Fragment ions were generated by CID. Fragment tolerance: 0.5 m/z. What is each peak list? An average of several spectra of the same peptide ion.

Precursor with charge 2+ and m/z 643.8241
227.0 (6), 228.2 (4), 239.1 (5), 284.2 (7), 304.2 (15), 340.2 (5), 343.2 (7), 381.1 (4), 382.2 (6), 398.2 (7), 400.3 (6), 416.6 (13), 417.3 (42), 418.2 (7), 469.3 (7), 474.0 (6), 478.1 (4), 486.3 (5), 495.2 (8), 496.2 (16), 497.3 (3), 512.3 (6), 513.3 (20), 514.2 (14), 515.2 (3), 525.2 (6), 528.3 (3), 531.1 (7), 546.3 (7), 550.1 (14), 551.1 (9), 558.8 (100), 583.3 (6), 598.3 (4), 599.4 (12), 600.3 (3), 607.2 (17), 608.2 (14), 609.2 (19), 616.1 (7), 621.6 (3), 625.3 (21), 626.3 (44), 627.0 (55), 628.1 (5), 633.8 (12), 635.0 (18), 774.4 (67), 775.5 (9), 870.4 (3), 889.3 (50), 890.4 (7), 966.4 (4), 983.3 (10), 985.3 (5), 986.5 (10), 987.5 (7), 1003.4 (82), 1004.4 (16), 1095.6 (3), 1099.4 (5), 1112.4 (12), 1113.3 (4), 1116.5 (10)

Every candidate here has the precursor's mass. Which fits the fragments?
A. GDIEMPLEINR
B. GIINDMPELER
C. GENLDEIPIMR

Choice B (GIINDMPELER).

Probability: 99%
Assigned peaks: 558.8 (y9^2) | 1003.4 (y8) | 774.4 (y6) | 889.3 (y7) | 626.3 (b6-H2O or y5-NH3) | 417.3 (y3) | 625.3 (y5-H2O) | 513.3 (b5) | 635.0 (precursor-H2O^2) | 496.2 (b5-NH3) | 1004.4 (y8 M+1) | 304.2 (y2) | 1112.4 (b10) | 986.5 (y8-NH3) | 983.3 (b9) | 1116.5 (y9) | 775.5 (y6 M+1) | 495.2 (b5-H2O) | 890.4 (y7 M+1) | 398.2 (b4) | 284.2 (b3) | 546.3 (y4) | 418.2 (y3 M+1) | 987.5 (y8-NH3 M+1) | 400.3 (y3-NH3) | 985.3 (y8-H2O) | 1099.4 (y9-NH3) | 381.1 (b4-NH3) | 966.4 (b9-NH3) | 1113.3 (b10 M+1) | 870.4 (b8) | 497.3 (b5-NH3 M+1) | 528.3 (y4-H2O) | 1095.6 (b10-NH3)